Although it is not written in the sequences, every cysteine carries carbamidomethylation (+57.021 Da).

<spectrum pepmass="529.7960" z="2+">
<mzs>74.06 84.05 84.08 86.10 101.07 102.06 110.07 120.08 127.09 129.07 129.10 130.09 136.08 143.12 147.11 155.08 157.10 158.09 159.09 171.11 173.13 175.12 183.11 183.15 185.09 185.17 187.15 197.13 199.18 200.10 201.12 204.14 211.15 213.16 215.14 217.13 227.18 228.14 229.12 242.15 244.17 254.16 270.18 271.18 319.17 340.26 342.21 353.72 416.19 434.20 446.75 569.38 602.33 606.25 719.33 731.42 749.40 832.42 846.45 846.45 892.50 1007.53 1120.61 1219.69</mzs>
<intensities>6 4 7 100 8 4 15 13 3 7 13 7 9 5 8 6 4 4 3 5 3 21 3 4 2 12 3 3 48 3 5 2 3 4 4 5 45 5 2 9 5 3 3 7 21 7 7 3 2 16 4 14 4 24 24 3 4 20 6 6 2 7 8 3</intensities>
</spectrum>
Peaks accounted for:
m/z 175.12: y1 +R
m/z 319.17: y3 +GS
m/z 434.20: y4 +N(+0.98)
m/z 606.25: y6 +GD
m/z 719.33: y7 +L
m/z 832.42: y8 +I
m/z 227.18: b2 +IL
m/z 340.26: b3 +I
m/z 158.09: y1-17
m/z 416.19: y4-18
m/z 199.18: a2
m/z 143.12: int LG-28
m/z 171.11: int LG
m/z 86.10: L/I immonium
Possible peptides:
1) ILILGDN(+0.98)GSR [99%]
PTMs: deamidation on N7; Calculated mass: 1057.5768 Da; Precursor mass error: +0.6 ppm; Matched intensity: 55%; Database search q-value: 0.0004; From protein: Tr-type G domain-containing protein (SMACR_04878, A0A8S8ZWD7); Precursor neutral mass: 1057.577 Da; Order not fixed by the main ion series: G5-D6, G8-S9

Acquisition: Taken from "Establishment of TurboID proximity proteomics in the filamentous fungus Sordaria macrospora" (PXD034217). The sample comes from Sordaria macrospora. Recorded for this sample: material: mycelium; medium: Sordaria Westergaard's medium with 50 nM biotin and 40 mg/L arginine; time: 4 days growth; treatment: biotin boost 10 µM, 30 min; extract: biotin affinity purification (Strep-Tactin). The digest was prepared with trypsin. Spectra were acquired on Q Exactive HF. The peak lists were processed by MaxQuant, which moves fragments of known charge to their 1+ m/z.